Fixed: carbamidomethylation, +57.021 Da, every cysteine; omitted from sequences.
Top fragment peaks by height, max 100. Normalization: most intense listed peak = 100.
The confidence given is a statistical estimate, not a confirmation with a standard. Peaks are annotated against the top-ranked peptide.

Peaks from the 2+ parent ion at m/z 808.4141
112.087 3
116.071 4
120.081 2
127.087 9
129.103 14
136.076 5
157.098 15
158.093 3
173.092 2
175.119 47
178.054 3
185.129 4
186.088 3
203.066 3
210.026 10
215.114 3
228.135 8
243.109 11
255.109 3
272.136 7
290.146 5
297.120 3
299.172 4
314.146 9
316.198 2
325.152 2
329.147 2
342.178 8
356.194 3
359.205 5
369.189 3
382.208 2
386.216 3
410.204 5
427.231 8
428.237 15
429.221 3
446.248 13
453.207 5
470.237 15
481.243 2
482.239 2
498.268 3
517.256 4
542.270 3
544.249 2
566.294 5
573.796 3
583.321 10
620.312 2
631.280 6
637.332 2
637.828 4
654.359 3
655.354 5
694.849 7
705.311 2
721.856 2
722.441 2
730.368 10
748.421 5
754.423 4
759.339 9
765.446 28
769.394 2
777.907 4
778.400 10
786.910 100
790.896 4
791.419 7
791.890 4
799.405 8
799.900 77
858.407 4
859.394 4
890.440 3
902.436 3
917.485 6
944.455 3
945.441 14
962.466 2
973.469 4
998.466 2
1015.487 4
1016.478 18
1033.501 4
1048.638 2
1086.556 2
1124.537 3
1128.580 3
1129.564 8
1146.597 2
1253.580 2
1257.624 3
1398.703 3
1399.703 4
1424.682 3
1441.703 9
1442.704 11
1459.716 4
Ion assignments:
- 175.119: y1+ +R
- 290.146: y2+ +D
- 446.248: y3+ +R
- 962.466: y8+
- 1033.501: y9+ +A
- 517.256: y9++
- 1146.597: y10+ +L
- 573.796: y10++
- 637.828: y11++ +Q
- 694.849: y12++ +N
- 1459.716: y13+ +A
- 730.368: y13++
- 157.098: b1+ +[Carbamyl]-L
- 228.135: b2+ +A
- 342.178: b3+ +N
- 470.237: b4+ +Q
- 583.321: b5+ +L
- 654.359: b6+ +A
- 1441.703: b13+
- 158.093: y1-NH3+
- 272.136: y2-H2O+
- 428.237: y3-H2O+
- 429.221: y3-NH3+
- 544.249: y4-NH3+
- 631.280: y5-NH3+
- 759.339: y6-NH3+
- 858.407: y7-NH3+
- 944.455: y8-H2O+
- 945.441: y8-NH3+
- 1015.487: y9-H2O+
- 1016.478: y9-NH3+
- 1128.580: y10-H2O+
- 1129.564: y10-NH3+
- 1257.624: y11-NH3+
- 1442.704: y13-NH3+
- 721.856: y13-NH3++
- 325.152: b3-NH3+
- 453.207: b4-NH3+
- 566.294: b5-NH3+
- 637.332: b6-NH3+
- 1424.682: b13-NH3+
- 129.103: a1+
- 799.405: parent-H2O++
- 799.900: parent-NH3++
- 185.129: internal-LA
- 186.088: internal-AN
- 203.066: internal-SD
- 215.114: internal-NQ-CO
- 243.109: internal-NQ
- 314.146: internal-ANQ
- 356.194: internal-NQL
- 427.231: internal-ANQL
- 112.087: imm R-NH3
Best candidate: [Carbamyl]-LANQLASVQSDRDR
How sure: 85%
Elemental formula: C64H110N24O25
Calculated mass: 1614.8074 Da
Intensity explained: 61%
Bond coverage: 9 of 13
Source protein: Putative Outer membrane protein, OmpA/MotB family (NITINOP_3176, A0A0S4L0I5)
Protein positions: 113-126
Taxon: Candidatus Nitrospira
Precursor neutral mass: 1614.814 Da
Order taken from the database: S7-D11

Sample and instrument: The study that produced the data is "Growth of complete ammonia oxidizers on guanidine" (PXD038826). The biological material was derived from Candidatus Nitrospira inopinata. Proteolysis was carried out with trypsin. Acquisition: HCD on Q Exactive HF.